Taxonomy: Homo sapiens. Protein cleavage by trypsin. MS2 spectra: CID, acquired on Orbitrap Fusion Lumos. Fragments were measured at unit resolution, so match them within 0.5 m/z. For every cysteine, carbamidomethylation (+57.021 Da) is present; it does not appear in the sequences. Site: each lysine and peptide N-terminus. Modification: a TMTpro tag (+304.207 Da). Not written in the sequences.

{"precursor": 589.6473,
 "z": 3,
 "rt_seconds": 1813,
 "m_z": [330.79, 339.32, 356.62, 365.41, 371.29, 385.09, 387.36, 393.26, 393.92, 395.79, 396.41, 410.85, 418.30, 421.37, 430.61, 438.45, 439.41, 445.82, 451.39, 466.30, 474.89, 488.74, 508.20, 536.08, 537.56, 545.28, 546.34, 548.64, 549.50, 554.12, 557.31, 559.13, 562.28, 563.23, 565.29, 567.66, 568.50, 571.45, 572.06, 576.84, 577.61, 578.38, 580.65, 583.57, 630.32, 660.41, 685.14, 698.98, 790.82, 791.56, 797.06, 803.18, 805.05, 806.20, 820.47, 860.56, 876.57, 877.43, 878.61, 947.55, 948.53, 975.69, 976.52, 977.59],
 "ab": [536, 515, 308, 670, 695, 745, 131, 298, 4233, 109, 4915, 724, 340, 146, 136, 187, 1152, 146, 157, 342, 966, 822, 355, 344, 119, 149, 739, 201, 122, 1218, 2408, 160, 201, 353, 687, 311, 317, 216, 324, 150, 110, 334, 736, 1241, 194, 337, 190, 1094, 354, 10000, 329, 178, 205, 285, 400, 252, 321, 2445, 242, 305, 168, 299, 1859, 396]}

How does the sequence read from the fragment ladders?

The neutral mass is 1765.920 Da for the 3+ precursor at m/z 589.6473.

y fragments, read from the C-terminus, starting with one water and one proton (19.018):
y ion 371.29: +352.27 = an unassigned stretch
y ion 508.20: +136.91 = H
y ion 565.29: +57.09 = G
y ion 791.56: +226.27 = maybe E + P, or L/I + L/I; order not shown
y ion 947.55: +155.99 = maybe R, or G + V; order not shown
Last y -> MH+ (whole peptide): 819.38 = an unassigned stretch

We read the b series from the N-terminus, starting from a proton (1.007):
b1 418.30: +417.29 = L/I with the terminal +304.21
b2 546.34: +128.04 = Q
b3 660.41: +114.07 = N
b4 820.47: +160.06 = C(+57.02)
b5 877.43: +56.96 = G
b6 976.52: +99.09 = V

Partial sequence: LQNCGV[226.27]GH[352.27]. Mass does not tell L from I, so L stands for either.

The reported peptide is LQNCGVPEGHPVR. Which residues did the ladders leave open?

Gap 226.27 -> PE (226.095)
Gap 352.27 -> PVR (352.222)
The peptide's calculated mass is 1765.922 Da.

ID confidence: almost certain, 99%
Peak identities: y7 791.56 | y7 2+ 396.41 | b5 877.43 | b6 976.52 | p-H2O 3+ 583.57 | y10 2+ 554.12 | b5 2+ 439.41 | b10 2+ 698.98 | b6 2+ 488.74 | b2 546.34 | y3 371.29 | y5 565.29 | b4 820.47 | b6 M+1 977.59 | y4 508.20 | b1 418.30 | b3 660.41 | b12 2+ 797.06 | y9 947.55 | b5 M+1 878.61 | y9 M+1 948.53